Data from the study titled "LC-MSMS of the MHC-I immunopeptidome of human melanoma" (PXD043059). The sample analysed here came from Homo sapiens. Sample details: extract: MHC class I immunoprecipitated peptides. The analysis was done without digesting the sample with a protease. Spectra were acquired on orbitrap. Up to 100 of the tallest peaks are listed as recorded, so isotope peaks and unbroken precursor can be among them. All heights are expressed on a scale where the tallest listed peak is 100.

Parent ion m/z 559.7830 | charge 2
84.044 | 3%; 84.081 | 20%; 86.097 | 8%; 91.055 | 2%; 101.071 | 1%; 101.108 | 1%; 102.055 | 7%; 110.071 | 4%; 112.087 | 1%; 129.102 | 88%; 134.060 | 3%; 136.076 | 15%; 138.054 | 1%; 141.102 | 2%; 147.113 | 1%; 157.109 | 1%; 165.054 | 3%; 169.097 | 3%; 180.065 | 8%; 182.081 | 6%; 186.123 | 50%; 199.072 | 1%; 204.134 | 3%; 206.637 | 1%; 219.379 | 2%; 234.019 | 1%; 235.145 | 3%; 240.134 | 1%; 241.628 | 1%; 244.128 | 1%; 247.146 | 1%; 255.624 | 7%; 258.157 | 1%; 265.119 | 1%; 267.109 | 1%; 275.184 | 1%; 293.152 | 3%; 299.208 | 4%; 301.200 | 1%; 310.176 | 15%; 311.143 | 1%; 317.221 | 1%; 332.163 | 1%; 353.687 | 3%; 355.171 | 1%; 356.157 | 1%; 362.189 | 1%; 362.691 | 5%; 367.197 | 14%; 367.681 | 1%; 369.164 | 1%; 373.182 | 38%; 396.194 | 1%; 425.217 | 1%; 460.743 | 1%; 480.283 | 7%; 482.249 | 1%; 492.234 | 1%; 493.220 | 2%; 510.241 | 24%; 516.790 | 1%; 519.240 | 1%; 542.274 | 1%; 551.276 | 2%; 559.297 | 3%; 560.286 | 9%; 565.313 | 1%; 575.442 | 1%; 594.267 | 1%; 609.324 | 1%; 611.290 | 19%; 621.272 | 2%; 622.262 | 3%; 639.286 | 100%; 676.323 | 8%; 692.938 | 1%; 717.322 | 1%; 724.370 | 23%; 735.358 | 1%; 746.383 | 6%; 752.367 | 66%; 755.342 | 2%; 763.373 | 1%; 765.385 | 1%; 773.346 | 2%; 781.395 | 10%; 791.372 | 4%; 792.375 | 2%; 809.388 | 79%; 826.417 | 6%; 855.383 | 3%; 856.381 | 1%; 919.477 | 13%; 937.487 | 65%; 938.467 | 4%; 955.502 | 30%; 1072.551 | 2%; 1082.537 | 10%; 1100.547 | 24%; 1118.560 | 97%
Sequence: RTDHELGKY
Confidence: 99%
Molecular formula: C48H75N15O16
Calculated mass: 1117.5516 Da
Precursor error: -0.2 ppm
Explained intensity: 74%
From protein: Rac GTPase-activating protein 1 (RACGAP1, Q9H0H5)
Interpreted peaks: 182.081 [y1] | 310.176 [y2] | 367.197 [y3] | 480.283 [y4] | 609.324 [y5] | 746.383 [y6] | 258.157 [b2] | 373.182 [b3] | 510.241 [b4] | 255.624 [b4++] | 639.286 [b5] | 752.367 [b6] | 809.388 [b7] | 937.487 [b8] | 293.152 [y2-NH3] | 355.171 [b3-H2O] | 356.157 [b3-NH3] | 492.234 [b4-H2O] | 493.220 [b4-NH3] | 621.272 [b5-H2O] | 622.262 [b5-NH3] | 311.143 [b5-H2O++] | 367.681 [b6-H2O++] | 791.372 [b7-H2O] | 396.194 [b7-H2O++] | 919.477 [b8-H2O] | 482.249 [a4] | 611.290 [a5] | 724.370 [a6] | 781.395 [a7] | 1118.560 [parent] | 186.123 [int GK] | 267.109 [int HE] | 299.208 [int LGK] | 84.044 [immonium E-H2O] | 84.081 [immonium K-NH3] | 86.097 [immonium L/I] | 101.108 [immonium K] | 102.055 [immonium E] | 110.071 [immonium H] | 112.087 [immonium R-NH3] | 136.076 [immonium Y] | 792.375 [b7-H2O isotope]